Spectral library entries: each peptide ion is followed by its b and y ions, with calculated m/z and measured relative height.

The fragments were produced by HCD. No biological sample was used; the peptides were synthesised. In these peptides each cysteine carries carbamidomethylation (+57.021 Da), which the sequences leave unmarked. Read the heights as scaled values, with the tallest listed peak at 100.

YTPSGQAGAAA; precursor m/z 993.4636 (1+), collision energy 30
m/z 161.092 | rel 2 | id y2
m/z 265.118 | rel 5 | id b2
m/z 289.151 | rel 2 | id y4
m/z 360.188 | rel 7 | id y5
m/z 488.246 | rel 3 | id y6
m/z 545.268 | rel 6 | id y7
m/z 634.283 | rel 10 | id b6
m/z 705.320 | rel 13 | id b7
m/z 729.353 | rel 100 | id y9
m/z 762.342 | rel 5 | id b8
m/z 830.400 | rel 4 | id y10
m/z 833.379 | rel 14 | id b9
m/z 904.416 | rel 8 | id b10

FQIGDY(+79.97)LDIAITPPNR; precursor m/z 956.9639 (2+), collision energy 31
m/z 175.119 | rel 3 | id y1
m/z 276.134 | rel 68 | id b2
m/z 386.215 | rel 3 | id y3
m/z 389.218 | rel 6 | id b3
m/z 483.267 | rel 100 | id y4
m/z 584.315 | rel 49 | id y5
m/z 697.399 | rel 15 | id y6
m/z 768.436 | rel 36 | id y7
m/z 804.296 | rel 3 | id b6
m/z 881.520 | rel 17 | id y8
m/z 996.547 | rel 18 | id y9
m/z 1032.407 | rel 4 | id b8
m/z 1109.631 | rel 11 | id y10
m/z 1216.529 | rel 2 | id b10
m/z 1352.661 | rel 5 | id y11
m/z 1467.688 | rel 4 | id y12
m/z 1524.709 | rel 20 | id y13
m/z 1637.793 | rel 6 | id y14

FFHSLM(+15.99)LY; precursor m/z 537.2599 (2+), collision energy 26
m/z 182.081 | rel 68 | id y1
m/z 295.165 | rel 39 | id y2
m/z 390.181 | rel 36 | id b6^2+
m/z 432.203 | rel 7 | id b3
m/z 442.201 | rel 3 | id y3
m/z 446.723 | rel 18 | id b7^2+
m/z 519.235 | rel 4 | id b4
m/z 632.319 | rel 12 | id b5
m/z 779.354 | rel 100 | id b6
m/z 892.439 | rel 67 | id b7
m/z 926.444 | rel 1 | id y7

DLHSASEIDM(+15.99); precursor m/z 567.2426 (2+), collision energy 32
m/z 166.053 | rel 96 | id y1
m/z 229.118 | rel 5 | id b2
m/z 281.080 | rel 100 | id y2
m/z 366.177 | rel 48 | id b3
m/z 394.164 | rel 5 | id y3
m/z 453.209 | rel 27 | id b4
m/z 524.246 | rel 26 | id b5
m/z 611.278 | rel 20 | id b6
m/z 740.321 | rel 72 | id b7
m/z 853.405 | rel 22 | id b8
m/z 968.432 | rel 27 | id b9

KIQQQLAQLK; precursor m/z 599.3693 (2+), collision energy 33
m/z 147.113 | rel 81 | id y1
m/z 242.186 | rel 41 | id b2
m/z 260.197 | rel 92 | id y2
m/z 313.685 | rel 16 | id b5^2+
m/z 370.245 | rel 49 | id b3
m/z 388.255 | rel 43 | id y3
m/z 405.745 | rel 22 | id b7^2+
m/z 459.293 | rel 78 | id y4
m/z 469.775 | rel 49 | id b8^2+
m/z 478.780 | rel 8 | id y8^2+
m/z 526.317 | rel 5 | id b9^2+
m/z 572.377 | rel 46 | id y5
m/z 626.362 | rel 32 | id b5
m/z 700.435 | rel 38 | id y6
m/z 739.446 | rel 38 | id b6
m/z 810.483 | rel 73 | id b7
m/z 828.494 | rel 49 | id y7
m/z 938.542 | rel 73 | id b8
m/z 956.552 | rel 100 | id y8
m/z 1051.626 | rel 19 | id b9
m/z 1069.636 | rel 57 | id y9